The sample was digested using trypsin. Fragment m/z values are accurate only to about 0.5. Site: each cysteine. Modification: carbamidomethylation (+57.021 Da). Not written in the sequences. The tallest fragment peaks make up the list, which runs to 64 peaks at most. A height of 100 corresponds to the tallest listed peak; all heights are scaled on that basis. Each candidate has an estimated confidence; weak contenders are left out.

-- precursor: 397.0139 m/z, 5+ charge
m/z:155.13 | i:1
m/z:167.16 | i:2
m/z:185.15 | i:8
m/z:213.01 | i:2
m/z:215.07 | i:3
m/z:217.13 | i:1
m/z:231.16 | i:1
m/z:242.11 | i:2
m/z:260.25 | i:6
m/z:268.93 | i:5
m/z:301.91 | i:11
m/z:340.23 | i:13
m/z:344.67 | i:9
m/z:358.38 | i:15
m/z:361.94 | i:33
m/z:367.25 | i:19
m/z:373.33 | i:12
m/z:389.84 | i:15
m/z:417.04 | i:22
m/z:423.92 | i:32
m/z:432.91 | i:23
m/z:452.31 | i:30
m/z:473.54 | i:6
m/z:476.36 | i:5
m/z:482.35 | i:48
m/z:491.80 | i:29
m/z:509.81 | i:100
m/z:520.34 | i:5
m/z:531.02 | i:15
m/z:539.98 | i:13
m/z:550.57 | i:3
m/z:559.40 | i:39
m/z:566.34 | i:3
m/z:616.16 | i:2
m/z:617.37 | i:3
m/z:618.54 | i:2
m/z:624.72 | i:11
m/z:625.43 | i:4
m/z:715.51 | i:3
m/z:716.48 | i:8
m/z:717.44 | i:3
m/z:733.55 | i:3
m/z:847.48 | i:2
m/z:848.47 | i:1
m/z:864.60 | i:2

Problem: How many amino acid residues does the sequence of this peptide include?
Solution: The peptide is 18 residues long.

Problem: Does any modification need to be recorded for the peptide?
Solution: Yes. Modification list: a heavy SILAC label on R17 and a heavy SILAC label on K18.

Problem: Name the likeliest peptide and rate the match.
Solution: QGTHLPVMVDVTHSTGR[Label:13C(6)15N(4)]K[Label:13C(6)15N(2)] (0.99)

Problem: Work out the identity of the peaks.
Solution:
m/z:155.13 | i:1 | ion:?
m/z:167.16 | i:2 | ion:?
m/z:185.15 | i:8 | ion:?
m/z:213.01 | i:2 | ion:?
m/z:215.07 | i:3 | ion:?
m/z:217.13 | i:1 | ion:?
m/z:231.16 | i:1 | ion:?
m/z:242.11 | i:2 | ion:?
m/z:260.25 | i:6 | ion:?
m/z:268.93 | i:5 | ion:?
m/z:301.91 | i:11 | ion:?
m/z:340.23 | i:13 | ion:y9 3+
m/z:344.67 | i:9 | ion:?
m/z:358.38 | i:15 | ion:b7-H2O 2+
m/z:361.94 | i:33 | ion:?
m/z:367.25 | i:19 | ion:b7 2+
m/z:373.33 | i:12 | ion:y10 3+
m/z:389.84 | i:15 | ion:?
m/z:417.04 | i:22 | ion:y11 3+
m/z:423.92 | i:32 | ion:b4 or b8-H2O 2+
m/z:432.91 | i:23 | ion:b8 2+
m/z:452.31 | i:30 | ion:y8 2+
m/z:473.54 | i:6 | ion:?
m/z:476.36 | i:5 | ion:?
m/z:482.35 | i:48 | ion:b9 2+
m/z:491.80 | i:29 | ion:?
m/z:509.81 | i:100 | ion:y9 2+
m/z:520.34 | i:5 | ion:?
m/z:531.02 | i:15 | ion:b10-H2O 2+
m/z:539.98 | i:13 | ion:b10 2+
m/z:550.57 | i:3 | ion:?
m/z:559.40 | i:39 | ion:y10 2+
m/z:566.34 | i:3 | ion:y5
m/z:616.16 | i:2 | ion:?
m/z:617.37 | i:3 | ion:b6-NH3
m/z:618.54 | i:2 | ion:?
m/z:624.72 | i:11 | ion:y11 2+
m/z:625.43 | i:4 | ion:?
m/z:715.51 | i:3 | ion:b7-H2O
m/z:716.48 | i:8 | ion:b7-NH3
m/z:717.44 | i:3 | ion:b7-NH3 iso1
m/z:733.55 | i:3 | ion:b7
m/z:847.48 | i:2 | ion:b8-NH3
m/z:848.47 | i:1 | ion:b8-NH3 iso1
m/z:864.60 | i:2 | ion:?

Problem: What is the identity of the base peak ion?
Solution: Peak m/z 509.81 -> y9 2+: the last 9 residues (DVTHSTGRK), charge 2+.